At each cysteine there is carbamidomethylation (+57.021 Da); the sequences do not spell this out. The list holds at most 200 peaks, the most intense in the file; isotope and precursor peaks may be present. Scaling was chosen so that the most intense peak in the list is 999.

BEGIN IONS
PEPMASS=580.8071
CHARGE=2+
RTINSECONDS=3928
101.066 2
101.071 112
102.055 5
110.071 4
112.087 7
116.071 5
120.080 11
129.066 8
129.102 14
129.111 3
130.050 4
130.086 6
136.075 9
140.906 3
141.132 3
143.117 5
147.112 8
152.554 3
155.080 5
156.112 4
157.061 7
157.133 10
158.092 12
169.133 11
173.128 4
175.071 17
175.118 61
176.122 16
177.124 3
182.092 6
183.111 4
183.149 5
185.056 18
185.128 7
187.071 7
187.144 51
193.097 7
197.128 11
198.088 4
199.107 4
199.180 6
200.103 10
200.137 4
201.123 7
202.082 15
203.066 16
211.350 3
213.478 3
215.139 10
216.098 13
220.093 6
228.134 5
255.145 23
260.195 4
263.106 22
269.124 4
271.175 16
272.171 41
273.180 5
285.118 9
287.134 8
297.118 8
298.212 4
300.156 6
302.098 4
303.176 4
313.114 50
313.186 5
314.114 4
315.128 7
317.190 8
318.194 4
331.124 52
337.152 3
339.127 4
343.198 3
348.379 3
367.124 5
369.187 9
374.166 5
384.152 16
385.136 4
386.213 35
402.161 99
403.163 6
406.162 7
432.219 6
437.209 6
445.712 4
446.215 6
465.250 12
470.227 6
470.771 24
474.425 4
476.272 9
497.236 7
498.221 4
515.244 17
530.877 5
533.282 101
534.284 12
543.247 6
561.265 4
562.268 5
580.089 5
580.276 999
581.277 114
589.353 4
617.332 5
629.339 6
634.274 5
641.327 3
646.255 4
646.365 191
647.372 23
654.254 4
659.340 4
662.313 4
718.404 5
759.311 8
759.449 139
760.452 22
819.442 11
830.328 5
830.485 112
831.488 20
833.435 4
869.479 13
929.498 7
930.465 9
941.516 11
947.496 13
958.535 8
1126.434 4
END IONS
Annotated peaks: 175.12 = y1+ +R | 272.17 = y2+ +P | 386.21 = y3+ +N | 533.28 = y4+ +F | 646.37 = y5+ +L | 759.45 = y6+ +I | 830.49 = y7+ +A | 958.54 = y8+ +Q | 203.07 = b2+ +DS | 331.12 = b3+ +Q | 402.16 = b4+ +A | 515.24 = b5+ +I | 158.09 = y1-NH3+ | 255.15 = y2-NH3+ | 369.19 = y3-NH3+ | 629.34 = y5-NH3+ | 941.52 = y8-NH3+ | 185.06 = b2-H2O+ | 313.11 = b3-H2O+ | 384.15 = b4-H2O+ | 385.14 = b4-NH3+ | 497.24 = b5-H2O+ | 498.22 = b5-NH3+ | 175.07 = a2+ | 374.17 = a4+ | 157.13 = int. AI-CO | 185.13 = int. AI | 198.09 = int. SQ-H2O | 200.10 = int. QA | 216.10 = int. SQ | 269.12 = int. SQA-H2O | 287.13 = int. SQA | 298.21 = int. AIL | 313.19 = int. QAI | 101.07 = immonium Q | 112.09 = immonium R-NH3 | 120.08 = immonium F | 129.11 = immonium R | 176.12 = y1+ iso1 | 177.12 = y1+ iso2 | 403.16 = b4+ iso1 | 534.28 = y4+ iso1 | 647.37 = y5+ iso1 | 760.45 = y6+ iso1 | 831.49 = y7+ iso1
Proposed peptides:
  DSQAILFNPR - firm
Modified residues: none
Chemical formula: C51H81N15O16
Calculated monoisotopic mass: 1159.5986 Da
Intensity explained: 44%
Bonds covered: 8 of 9
Observed mass: 1159.600 Da
Residues the ladder does not order: D1-S2

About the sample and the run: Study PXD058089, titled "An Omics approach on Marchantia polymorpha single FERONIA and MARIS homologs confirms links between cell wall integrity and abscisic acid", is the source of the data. Source species: Marchantia polymorpha. Enzyme used for proteolysis: trypsin. Mass spectrometer Q Exactive Plus, fragmentation HCD.